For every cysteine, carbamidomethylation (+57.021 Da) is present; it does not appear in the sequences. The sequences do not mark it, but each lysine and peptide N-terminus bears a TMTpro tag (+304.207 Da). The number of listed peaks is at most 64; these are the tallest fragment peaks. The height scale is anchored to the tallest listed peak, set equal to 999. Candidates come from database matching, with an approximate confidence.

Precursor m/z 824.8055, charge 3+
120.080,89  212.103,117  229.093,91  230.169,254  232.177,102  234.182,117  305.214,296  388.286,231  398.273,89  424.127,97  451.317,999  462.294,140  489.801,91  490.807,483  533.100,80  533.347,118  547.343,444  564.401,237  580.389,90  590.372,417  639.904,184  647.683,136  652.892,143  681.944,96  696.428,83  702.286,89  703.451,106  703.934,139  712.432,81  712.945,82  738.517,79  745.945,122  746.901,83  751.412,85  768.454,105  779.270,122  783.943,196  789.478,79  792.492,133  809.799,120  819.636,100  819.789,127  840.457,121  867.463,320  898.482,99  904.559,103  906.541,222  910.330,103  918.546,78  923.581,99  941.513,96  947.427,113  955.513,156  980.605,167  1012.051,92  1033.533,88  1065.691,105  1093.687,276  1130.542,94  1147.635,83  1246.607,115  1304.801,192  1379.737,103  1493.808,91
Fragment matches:
120.080: F immonium
212.103: internal PN
229.093: internal NN
305.214: intact tag
451.317: y1+
462.294: b3++
490.807: b4++
547.343: b5++
564.401: y2+
652.892: b7++
702.286: internal PNFDNN
746.901: y10++
783.943: b9++
792.492: y4+
906.541: y5+
923.581: b3+
980.605: b4+
1065.691: a5+
1093.687: b5+
1304.801: b7+
1379.737: y9+
Peptide: KGEGLPNFDNNNIK
Match confidence: high
Could also be: nothing close
Chemical formula: C91[13C]21H181N23[15N]6O32
Precursor mass error: -0.3 ppm
Intensity explained: 47%
Bond coverage: 8 of 13
Observed mass: 2471.395 Da
Order not fixed by the main ion series: K1-E3, P6-N7, F8-D9

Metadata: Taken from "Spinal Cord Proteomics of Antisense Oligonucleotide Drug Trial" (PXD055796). The material is from Homo sapiens. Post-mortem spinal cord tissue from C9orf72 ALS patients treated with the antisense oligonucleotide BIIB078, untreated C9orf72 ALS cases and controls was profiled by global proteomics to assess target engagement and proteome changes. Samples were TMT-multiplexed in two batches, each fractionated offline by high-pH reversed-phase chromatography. Experimental condition: run type: fraction series; material: spinal cord tissue; extract: high-pH reversed-phase peptide fraction; fraction: 05. The digesting enzyme was trypsin. Instrument: Orbitrap Astral, HCD.